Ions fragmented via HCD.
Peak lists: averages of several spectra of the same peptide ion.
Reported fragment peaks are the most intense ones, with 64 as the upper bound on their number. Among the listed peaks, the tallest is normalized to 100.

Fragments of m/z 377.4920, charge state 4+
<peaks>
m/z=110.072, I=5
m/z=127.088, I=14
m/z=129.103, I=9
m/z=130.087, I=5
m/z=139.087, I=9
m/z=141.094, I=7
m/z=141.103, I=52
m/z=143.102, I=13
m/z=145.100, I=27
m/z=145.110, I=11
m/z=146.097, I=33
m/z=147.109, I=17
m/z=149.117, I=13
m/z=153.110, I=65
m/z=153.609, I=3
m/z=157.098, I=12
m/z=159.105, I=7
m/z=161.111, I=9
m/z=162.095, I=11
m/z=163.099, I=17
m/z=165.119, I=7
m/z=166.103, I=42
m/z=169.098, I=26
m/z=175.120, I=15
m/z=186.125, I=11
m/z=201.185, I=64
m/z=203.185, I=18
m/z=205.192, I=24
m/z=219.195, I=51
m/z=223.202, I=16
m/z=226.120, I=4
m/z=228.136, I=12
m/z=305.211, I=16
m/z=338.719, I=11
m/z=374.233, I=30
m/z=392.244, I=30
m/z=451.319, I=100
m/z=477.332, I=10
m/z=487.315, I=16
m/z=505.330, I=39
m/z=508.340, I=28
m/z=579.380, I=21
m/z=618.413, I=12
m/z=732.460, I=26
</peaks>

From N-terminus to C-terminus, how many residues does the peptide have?
The peptide is 9 residues long.

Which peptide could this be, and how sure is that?
1. [iTRAQ8plex]-SLLNVPAGK[iTRAQ8plex] (almost certain, 99%)

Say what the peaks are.
- 226.120: int. PAG
- 305.211: cleaved tag
- 338.719: y4++
- 392.244: b1
- 451.319: y1
- 477.332: a2
- 487.315: b2-H2O
- 505.330: b2
- 508.340: y2
- 579.380: y3
- 618.413: b3
- 732.460: b4

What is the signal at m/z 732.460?
It is b4 at m/z 732.460: the first 4 residues (SLLN), charge 1+.

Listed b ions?
b1, b2, b3 and b4.